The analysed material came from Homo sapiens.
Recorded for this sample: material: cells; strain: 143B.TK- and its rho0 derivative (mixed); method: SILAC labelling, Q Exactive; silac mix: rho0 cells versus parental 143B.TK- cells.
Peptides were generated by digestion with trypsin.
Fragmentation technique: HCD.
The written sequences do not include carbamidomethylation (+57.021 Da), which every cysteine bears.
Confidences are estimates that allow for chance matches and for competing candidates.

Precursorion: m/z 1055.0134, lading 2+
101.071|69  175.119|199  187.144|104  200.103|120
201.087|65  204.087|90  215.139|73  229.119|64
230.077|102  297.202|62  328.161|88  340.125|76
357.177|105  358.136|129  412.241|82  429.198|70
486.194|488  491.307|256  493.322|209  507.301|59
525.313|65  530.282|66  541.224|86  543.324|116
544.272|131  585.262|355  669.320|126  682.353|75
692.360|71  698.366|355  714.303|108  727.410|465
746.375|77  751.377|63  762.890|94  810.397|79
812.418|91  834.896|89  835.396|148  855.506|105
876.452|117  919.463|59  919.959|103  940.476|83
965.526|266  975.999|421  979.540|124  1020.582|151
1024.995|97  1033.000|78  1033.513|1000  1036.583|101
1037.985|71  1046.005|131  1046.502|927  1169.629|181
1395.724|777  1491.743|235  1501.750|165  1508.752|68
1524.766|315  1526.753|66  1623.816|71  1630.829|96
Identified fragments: y1 = 175.12, y5 = 543.32, y7 = 727.41, y8 = 855.51, y11 = 1169.63, y13 = 1395.72, y13(2+) = 698.37, y14 = 1524.77, y14(2+) = 762.89, y15(2+) = 812.42, y16(2+) = 876.45, y17(2+) = 940.48, y18(2+) = 976.00, b2 = 230.08, b3 = 358.14, b4 = 486.19, b5 = 585.26, b6 = 714.30, y5-18 = 525.31, b3-18 = 340.13, prec-18(2+) = 1046.01, prec-17(2+) = 1046.50, AQ internal = 200.10, VE internal = 229.12, AQQ internal = 328.16, QVE internal = 357.18, PEGQE internal = 541.22, PEGQEK internal = 669.32, Q immonium = 101.07
Top hit: [Carbamyl]-DAQQVEPEGQEKPSPATVR, firm
Mods: carbamylation on the N-terminus
Elemental formula: C87H141N27O34
Precursor error: -0.6 ppm
Species: Homo sapiens